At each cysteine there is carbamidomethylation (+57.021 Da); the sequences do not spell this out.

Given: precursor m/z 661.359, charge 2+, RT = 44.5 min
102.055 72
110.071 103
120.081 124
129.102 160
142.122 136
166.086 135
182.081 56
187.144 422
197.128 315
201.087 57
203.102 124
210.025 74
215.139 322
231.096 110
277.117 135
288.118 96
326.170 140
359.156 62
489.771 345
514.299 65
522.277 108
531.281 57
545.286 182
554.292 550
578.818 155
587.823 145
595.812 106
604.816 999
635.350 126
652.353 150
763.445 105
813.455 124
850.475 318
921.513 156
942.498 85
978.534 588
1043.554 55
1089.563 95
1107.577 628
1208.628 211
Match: ITEGASKRIAEF
Conf.: high, 99%
Mods: none; Theoretical neutral mass: 1320.7038 Da; Matched intensity: 86%; Neutral mass: 1320.703 Da; Residues the ladder does not order: R8-A10
Explained peaks:
| m/z | ion |
|---|---|
| 166.086 | y1 +F |
| 635.350 | y5 |
| 763.445 | y6 +K |
| 850.475 | y7 +S |
| 921.513 | y8 +A |
| 978.534 | y9 +G |
| 489.771 | y9(2+) |
| 1107.577 | y10 +E |
| 554.292 | y10(2+) |
| 1208.628 | y11 +T |
| 604.816 | y11(2+) |
| 215.139 | b2 +IT |
| 514.299 | b10(2+) |
| 578.818 | b11(2+) +E |
| 277.117 | y2-18 |
| 1089.563 | y10-18 |
| 545.286 | y10-18(2+) |
| 595.812 | y11-18(2+) |
| 197.128 | b2-18 |
| 326.170 | b3-18 |
| 187.144 | a2 |
| 652.353 | precursor-18(2+) |
| 201.087 | int AE |
| 203.102 | int TE-28 |
| 231.096 | int TE |
| 288.118 | int TEG |
| 359.156 | int TEGA |
| 102.055 | Imm-E |
| 120.081 | Imm-F |

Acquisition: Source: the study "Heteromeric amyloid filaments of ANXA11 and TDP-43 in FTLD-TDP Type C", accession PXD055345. Sample origin: Homo sapiens. The enzyme used for digestion was chymotrypsin. Instrument and fragmentation method: Q Exactive Plus, HCD.